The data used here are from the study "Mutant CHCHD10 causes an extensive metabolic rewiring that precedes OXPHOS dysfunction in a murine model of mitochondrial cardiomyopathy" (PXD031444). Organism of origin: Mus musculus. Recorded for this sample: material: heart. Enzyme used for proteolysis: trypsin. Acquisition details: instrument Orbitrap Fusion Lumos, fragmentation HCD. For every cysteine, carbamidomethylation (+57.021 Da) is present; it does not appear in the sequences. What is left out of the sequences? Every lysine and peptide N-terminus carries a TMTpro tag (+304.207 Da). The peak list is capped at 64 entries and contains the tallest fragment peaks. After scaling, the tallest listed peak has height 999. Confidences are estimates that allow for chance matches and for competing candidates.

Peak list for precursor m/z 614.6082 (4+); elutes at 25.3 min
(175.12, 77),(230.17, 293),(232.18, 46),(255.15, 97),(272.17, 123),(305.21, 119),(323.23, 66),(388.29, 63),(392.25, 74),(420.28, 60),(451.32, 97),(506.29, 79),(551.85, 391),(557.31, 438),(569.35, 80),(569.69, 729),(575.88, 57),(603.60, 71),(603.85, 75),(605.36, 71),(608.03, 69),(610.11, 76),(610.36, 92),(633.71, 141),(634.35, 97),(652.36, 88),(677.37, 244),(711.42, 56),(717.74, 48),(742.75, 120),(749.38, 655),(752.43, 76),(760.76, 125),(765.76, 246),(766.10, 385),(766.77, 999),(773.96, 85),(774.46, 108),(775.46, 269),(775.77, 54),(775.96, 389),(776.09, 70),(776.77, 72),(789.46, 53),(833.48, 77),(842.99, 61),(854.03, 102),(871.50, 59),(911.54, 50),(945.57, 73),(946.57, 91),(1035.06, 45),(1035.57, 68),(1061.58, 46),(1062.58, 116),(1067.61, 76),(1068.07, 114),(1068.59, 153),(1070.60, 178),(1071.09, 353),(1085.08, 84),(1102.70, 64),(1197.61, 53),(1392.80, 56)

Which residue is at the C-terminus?
Arginine (R).

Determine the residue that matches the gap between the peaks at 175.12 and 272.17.
The spacing of 97.05 matches proline (P), whose residue mass is 97.05.

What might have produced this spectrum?
  SNQN(+0.98)GKDLKPSTPR, 99%

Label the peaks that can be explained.
569.69 y10³⁺ | 749.38 b4 | 557.31 y5 | 551.85 y7²⁺ | 677.37 b7²⁺ | 633.71 b9³⁺ | 272.17 y2 | 305.21 intact tag | 854.03 y10²⁺ | 634.35 b3 | 255.15 y2-NH3 | 610.36 parent-NH3⁴⁺ | 506.29 b2 | 175.12 y1 | 610.11 parent-H2O⁴⁺ | 392.25 b1 | 605.36 int(N(+0.98)GK) | 608.03 y11³⁺ | 1102.70 y7 | 911.54 y11²⁺

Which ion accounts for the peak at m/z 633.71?
That's b9³⁺ at m/z 633.71, in other words the first 9 residues (SNQNGKDLK), charge 3+.